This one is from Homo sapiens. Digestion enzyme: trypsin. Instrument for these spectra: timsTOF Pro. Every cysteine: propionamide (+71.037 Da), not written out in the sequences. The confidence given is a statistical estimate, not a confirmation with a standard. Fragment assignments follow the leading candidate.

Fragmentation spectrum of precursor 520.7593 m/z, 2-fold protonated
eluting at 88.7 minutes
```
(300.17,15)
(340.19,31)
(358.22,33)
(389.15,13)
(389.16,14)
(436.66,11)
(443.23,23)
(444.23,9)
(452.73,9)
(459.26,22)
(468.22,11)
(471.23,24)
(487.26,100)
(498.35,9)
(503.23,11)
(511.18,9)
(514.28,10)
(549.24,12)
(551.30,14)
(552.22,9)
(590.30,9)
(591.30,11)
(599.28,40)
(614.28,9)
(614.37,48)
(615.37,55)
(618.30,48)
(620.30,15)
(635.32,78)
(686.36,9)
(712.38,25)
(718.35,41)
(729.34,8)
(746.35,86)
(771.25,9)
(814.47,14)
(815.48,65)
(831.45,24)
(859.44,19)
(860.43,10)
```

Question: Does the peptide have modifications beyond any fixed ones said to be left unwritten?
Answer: No modifications to list.

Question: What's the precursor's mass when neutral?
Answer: 1039.504 Da, from (m/z − 1.00728) × 2.

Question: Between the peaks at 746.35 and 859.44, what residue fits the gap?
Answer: The residue mass of leucine or isoleucine (L/I) is 113.08, which matches the gap of 113.09.

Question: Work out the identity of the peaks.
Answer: b3 = 358.22, b4 = 487.26, b5 = 618.30, b6 = 746.35, b7 = 859.44, a4 = 459.26, a5 = 590.30, internal PLE = 340.19, internal EMQ = 389.15, internal PLEM = 471.23, internal PLEMQ = 599.28

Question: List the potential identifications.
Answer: FPLEMQIY
Estimated probability: 0.95
Alternative assignments: -

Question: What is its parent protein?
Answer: Receptor-type tyrosine-protein phosphatase zeta (PTPRZ1, P23471), residues 149 to 156.

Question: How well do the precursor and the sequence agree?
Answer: By calculation the m/z is 520.7597, which means an error of -0.8 ppm.

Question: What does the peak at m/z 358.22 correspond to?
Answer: The peak at m/z 358.22 is assigned to b3, which represents the first 3 residues (FPL), charge 1+.